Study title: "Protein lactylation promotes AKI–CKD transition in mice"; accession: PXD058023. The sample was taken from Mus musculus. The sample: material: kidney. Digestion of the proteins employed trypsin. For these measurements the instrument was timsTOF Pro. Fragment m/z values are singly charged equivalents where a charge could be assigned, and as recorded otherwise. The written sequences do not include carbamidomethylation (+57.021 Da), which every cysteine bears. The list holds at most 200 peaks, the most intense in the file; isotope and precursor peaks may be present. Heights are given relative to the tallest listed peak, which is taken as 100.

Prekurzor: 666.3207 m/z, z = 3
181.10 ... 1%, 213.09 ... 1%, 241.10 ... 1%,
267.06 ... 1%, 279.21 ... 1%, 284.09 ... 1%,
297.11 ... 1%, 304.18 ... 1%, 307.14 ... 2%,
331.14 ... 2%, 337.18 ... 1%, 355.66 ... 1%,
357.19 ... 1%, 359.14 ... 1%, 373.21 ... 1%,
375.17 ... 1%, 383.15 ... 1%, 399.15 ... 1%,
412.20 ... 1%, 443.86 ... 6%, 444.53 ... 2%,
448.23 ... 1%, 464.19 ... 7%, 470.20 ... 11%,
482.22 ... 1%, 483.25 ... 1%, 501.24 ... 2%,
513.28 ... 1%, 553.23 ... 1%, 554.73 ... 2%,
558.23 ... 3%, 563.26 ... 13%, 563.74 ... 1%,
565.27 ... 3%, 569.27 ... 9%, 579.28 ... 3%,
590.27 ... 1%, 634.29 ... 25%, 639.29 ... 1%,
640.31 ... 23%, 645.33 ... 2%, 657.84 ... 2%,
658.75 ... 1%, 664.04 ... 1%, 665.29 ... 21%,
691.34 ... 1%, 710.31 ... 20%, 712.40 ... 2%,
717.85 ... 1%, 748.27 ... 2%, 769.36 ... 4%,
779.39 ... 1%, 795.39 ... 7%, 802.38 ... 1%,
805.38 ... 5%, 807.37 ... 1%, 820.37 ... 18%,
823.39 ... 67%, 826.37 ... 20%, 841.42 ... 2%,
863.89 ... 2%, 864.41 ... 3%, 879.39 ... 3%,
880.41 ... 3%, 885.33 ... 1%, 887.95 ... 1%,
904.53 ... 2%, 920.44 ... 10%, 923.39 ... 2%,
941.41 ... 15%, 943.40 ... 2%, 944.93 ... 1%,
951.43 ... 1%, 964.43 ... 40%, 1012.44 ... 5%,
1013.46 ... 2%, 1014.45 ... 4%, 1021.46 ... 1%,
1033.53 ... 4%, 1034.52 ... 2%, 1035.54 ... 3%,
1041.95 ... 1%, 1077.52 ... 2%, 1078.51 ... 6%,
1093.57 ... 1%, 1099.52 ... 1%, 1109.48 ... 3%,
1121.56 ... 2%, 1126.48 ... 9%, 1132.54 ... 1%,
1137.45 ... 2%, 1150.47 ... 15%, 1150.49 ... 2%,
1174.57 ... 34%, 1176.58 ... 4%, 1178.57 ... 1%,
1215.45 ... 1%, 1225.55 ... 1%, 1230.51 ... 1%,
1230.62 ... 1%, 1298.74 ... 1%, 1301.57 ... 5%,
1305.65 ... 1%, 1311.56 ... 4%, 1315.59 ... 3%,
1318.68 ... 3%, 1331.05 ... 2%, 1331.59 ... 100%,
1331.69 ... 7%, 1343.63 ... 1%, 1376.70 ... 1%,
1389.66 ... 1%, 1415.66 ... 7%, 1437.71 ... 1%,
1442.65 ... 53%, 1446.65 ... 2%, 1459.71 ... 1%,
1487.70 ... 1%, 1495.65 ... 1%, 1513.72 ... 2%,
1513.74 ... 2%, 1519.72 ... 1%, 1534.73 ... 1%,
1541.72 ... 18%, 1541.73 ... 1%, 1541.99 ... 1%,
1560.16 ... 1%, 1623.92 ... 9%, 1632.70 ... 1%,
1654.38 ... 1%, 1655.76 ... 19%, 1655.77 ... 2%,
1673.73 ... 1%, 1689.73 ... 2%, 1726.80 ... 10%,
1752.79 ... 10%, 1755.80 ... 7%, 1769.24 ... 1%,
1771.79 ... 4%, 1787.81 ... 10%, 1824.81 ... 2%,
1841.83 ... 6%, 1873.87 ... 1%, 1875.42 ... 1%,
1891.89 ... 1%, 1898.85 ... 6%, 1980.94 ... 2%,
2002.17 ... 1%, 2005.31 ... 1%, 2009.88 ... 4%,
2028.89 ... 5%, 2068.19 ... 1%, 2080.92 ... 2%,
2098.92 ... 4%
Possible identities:
1) HK[Lactyl]QEDIPISGWAVECR, probability 0.75
Measured neutral mass: 1995.940 Da
Identified fragments:
331.14  SGW internal
355.66  b(5)++
412.20  b(6)++
448.23  b(3)-H2O
464.19  y(3)
563.26  y(4)
634.29  y(5)
710.31  b(5)
717.85  b(12)++
795.39  a(6)
805.38  b(6)-H2O
820.37  y(6)
823.39  b(6)
920.44  b(7)
964.43  y(8)
1033.53  b(8)
1077.52  y(9)
1174.57  y(10)
1513.72  y(13)-H2O